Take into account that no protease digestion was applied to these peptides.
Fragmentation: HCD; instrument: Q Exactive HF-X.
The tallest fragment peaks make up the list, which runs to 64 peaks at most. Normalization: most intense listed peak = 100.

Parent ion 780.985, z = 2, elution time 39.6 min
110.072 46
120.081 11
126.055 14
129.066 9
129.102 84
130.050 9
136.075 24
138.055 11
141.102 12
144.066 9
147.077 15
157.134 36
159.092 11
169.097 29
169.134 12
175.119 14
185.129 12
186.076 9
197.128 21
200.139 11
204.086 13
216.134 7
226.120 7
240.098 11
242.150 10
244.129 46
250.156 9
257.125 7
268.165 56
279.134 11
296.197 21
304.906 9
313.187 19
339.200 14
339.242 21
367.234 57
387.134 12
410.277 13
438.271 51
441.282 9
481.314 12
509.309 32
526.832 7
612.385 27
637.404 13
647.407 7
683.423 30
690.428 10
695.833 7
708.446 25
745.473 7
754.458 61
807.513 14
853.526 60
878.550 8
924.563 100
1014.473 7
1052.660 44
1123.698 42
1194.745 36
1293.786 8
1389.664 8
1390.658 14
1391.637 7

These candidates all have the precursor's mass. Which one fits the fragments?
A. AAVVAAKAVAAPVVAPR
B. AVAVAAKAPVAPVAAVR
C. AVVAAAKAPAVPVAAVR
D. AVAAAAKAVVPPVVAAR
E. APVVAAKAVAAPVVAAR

E

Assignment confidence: almost certain, 99%
Matched peaks:
924.563,y10
754.458,y8
853.526,y9
367.234,b4
268.165,b3
438.271,b5
1052.660,y11
1123.698,y12
1194.745,y13
509.309,b6
683.423,y7
169.097,b2
612.385,y6
708.446,b8
339.242,a4
296.197,internal PVV
197.128,internal PV
313.187,internal AVAA
175.119,y1
807.513,b9
637.404,b7
410.277,a5
481.314,a6
169.134,internal PV-CO
141.102,a2
200.139,internal AK
242.150,internal VAA
690.428,b8-H2O
250.156,b3-H2O
1293.786,y14
878.550,b10
526.832,y11²⁺
647.407,y14²⁺
745.473,y16²⁺